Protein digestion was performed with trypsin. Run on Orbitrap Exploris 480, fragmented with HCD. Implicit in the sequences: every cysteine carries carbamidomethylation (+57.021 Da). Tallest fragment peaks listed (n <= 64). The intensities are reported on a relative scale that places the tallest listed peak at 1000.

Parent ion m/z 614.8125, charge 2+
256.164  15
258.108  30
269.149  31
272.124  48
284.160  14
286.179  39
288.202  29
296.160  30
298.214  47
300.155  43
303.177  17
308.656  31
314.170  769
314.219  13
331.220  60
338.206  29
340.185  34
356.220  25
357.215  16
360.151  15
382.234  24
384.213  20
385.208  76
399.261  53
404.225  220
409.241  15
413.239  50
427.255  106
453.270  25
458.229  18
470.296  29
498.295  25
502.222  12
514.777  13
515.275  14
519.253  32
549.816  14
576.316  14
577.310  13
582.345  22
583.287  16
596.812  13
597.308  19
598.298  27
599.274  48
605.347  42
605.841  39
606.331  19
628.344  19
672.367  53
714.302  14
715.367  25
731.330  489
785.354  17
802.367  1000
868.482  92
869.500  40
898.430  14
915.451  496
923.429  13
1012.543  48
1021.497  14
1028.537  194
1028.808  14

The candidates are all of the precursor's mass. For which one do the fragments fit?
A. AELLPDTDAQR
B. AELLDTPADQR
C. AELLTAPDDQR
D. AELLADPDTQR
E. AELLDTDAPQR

D, namely AELLADPDTQR. Ion types: b and y; matched: 8 for A, 8 for B, 8 for C, 13 for D and 8 for E.

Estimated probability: 99%
Assigned peaks:
303.18: y2
404.23: y3
519.25: y4
308.66: y5 2+
731.33: y6
802.37: y7
915.45: y8
458.23: y8 2+
1028.54: y9
514.78: y9 2+
314.17: b3
427.26: b4
498.30: b5
502.22: y4-NH3
598.30: y5-H2O
599.27: y5-NH3
714.30: y6-NH3
898.43: y8-NH3
296.16: b3-H2O
409.24: b4-H2O
286.18: a3
399.26: a4
470.30: a5
298.21: int. LLA
300.16: int. LAD
338.21: int. ELL-H2O
356.22: int. ELL
413.24: int. LLAD
515.28: y9 2+ isotope